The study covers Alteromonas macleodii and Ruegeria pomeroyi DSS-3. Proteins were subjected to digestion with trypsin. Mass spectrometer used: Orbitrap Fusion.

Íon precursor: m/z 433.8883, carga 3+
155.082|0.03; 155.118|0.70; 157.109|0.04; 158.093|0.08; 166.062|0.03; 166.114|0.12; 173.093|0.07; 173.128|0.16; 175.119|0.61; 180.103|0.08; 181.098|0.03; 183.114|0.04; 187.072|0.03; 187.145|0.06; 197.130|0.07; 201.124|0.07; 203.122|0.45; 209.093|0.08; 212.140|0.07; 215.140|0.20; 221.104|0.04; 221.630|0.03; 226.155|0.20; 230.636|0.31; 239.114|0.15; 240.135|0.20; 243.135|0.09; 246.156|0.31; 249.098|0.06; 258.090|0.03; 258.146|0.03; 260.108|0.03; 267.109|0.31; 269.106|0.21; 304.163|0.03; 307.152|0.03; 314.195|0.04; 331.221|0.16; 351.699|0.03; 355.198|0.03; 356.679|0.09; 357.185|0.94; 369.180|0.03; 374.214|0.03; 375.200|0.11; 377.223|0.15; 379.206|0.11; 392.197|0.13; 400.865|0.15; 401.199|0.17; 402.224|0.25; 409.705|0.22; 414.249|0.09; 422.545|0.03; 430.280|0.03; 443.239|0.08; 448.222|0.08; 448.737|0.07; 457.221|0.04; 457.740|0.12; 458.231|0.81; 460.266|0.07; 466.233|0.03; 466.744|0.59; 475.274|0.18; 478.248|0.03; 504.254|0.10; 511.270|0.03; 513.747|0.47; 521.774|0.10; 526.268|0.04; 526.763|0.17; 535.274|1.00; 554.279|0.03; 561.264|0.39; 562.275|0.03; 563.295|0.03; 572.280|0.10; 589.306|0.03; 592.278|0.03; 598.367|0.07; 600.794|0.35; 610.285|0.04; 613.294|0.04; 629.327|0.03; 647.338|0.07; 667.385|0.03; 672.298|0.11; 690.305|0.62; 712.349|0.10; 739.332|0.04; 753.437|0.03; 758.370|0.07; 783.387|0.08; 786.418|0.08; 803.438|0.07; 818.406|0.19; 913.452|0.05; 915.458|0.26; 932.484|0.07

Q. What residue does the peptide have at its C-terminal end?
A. Arginine, symbol R.

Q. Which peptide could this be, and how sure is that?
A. VMHETLEERR
Probability: 0.99

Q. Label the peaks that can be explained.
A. 175.119 -> y1; 331.221 -> y2; 166.114 -> y2^2; 460.266 -> y3; 230.636 -> y3^2; 589.306 -> y4; 351.699 -> y5^2; 803.438 -> y6; 402.224 -> y6^2; 932.484 -> y7; 466.744 -> y7^2; 535.274 -> y8^2; 357.185 -> y8^3; 600.794 -> y9^2; 400.865 -> y9^3; 157.109 -> y1-H2O; 158.093 -> y1-NH3; 314.195 -> y2-NH3; 443.239 -> y3-NH3; 221.630 -> y3-H2O^2; 572.280 -> y4-NH3; 786.418 -> y6-NH3; 915.458 -> y7-NH3; 457.740 -> y7-H2O^2; 458.231 -> y7-NH3^2; 526.268 -> y8-H2O^2; 526.763 -> y8-NH3^2; 592.278 -> y9-NH3^2; 203.122 -> a2; 187.145 -> int(TL-CO); 197.130 -> int(TL-H2O); 215.140 -> int(TL); 239.114 -> int(HE-CO); 243.135 -> int(LE); 249.098 -> int(HE-H2O); 267.109 -> int(HE); 269.106 -> int(MH); 401.199 -> y9^3 M+1
Probable co-eluting peptide: GSLEPKEGEEAR [z=3] - 246.156 -> y2; 258.146 -> b3; 375.200 -> y3; 561.264 -> y5; 690.305 -> y6; 818.406 -> y7